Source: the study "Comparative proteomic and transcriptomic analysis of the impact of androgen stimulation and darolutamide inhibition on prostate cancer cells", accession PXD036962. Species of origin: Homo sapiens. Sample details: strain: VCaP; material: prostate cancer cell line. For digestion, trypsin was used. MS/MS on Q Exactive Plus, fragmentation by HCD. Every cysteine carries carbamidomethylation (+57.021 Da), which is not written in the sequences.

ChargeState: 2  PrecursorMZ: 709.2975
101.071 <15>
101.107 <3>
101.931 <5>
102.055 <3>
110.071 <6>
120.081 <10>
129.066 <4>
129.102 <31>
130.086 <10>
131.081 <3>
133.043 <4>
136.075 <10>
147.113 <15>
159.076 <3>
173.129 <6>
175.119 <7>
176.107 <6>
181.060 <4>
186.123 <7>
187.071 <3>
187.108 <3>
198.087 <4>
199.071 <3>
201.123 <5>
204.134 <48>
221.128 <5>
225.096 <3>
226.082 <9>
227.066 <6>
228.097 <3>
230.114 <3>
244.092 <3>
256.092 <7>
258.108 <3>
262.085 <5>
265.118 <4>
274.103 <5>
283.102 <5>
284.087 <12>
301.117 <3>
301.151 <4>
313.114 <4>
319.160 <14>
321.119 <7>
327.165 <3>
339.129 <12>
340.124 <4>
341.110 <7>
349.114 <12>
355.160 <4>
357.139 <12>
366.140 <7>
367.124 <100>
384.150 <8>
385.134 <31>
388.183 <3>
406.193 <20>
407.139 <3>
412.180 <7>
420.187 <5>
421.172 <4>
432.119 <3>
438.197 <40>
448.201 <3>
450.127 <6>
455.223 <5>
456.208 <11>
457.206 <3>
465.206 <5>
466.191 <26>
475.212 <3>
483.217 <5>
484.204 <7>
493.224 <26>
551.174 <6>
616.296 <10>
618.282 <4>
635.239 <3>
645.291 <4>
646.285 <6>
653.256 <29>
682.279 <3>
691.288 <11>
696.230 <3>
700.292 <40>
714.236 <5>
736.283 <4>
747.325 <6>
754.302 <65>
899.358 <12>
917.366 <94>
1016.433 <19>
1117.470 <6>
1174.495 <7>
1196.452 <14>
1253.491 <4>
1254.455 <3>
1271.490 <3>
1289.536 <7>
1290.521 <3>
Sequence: QN[Deamidated]GTVYTCSSDGK - 99%
Chemical formula: C56H88N16O25S | Precursor mass error: -1.6 ppm | Intensity explained: 62% | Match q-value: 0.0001 | Source protein: General transcription factor 3C polypeptide 4 (GTF3C4, Q9UKN8) | Residues: 434-446
Fragment annotation: 917.366: y8+, 754.302: y7+, 204.134: y2+, 700.292: prec-H2O++, 129.102: y1-H2O+, 385.134: b4-NH3+, 653.256: y6+, 493.224: y5+, 406.193: y4+, 1016.433: y9+, 147.113: y1+, 101.071: a1+, 319.160: y3+, 1196.452: b11-H2O+, 899.358: y8-H2O+, 349.114: int TCS, 284.087: b3-NH3+, 130.086: y1-NH3+, 136.075: Y immonium, 226.082: b2-H2O+, 384.150: b4-H2O+, 1174.495: y11+, 256.092: int N[Deamidated]GT-H2O, 1289.536: y12+, 186.123: y2-H2O+, 484.204: b5-NH3+, 227.066: b2-NH3+, 646.285: b6-H2O+, 450.127: int CSSD, 173.129: int TV-CO, 747.325: b7-H2O+, 262.085: int TC, 483.217: b5-H2O+, 274.103: int N[Deamidated]GT, 283.102: b3-H2O+, 201.123: int TV, 301.151: y3-H2O+, 265.118: int YT, 133.043: C(cam) immonium, 635.239: y6-H2O+, 1254.455: b12-NH3+, 1271.490: b12+, 475.212: y5-H2O+, 388.183: y4-H2O+, 244.092: b2+, 131.081: int GT-CO, 159.076: int GT, 301.117: b3+, 101.107: K immonium, 187.108: y2-NH3+